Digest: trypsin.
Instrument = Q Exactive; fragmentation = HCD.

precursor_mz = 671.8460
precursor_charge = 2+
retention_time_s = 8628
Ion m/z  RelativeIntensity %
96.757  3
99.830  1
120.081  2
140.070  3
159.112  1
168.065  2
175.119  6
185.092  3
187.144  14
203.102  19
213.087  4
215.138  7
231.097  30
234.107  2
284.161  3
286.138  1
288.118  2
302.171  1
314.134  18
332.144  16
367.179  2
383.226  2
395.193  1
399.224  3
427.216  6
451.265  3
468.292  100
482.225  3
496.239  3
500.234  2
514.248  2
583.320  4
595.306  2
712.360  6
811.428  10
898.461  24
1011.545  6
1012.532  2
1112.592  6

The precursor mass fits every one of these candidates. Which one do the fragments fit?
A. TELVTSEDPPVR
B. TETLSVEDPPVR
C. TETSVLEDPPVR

B, that is, TETLSVEDPPVR.

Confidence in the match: confident
Peak assignments:
175.119,y1 +R
468.292,y4 +PPV
583.320,y5 +D
712.360,y6 +E
811.428,y7 +V
898.461,y8 +S
1011.545,y9 +L
1112.592,y10 +T
231.097,b2 +TE
332.144,b3 +T
451.265,y4-NH3
213.087,b2-H2O
314.134,b3-H2O
427.216,b4-H2O
514.248,b5-H2O
203.102,a2
187.144,internal TL-CO
215.138,internal TL
284.161,internal TLS-H2O
302.171,internal TLS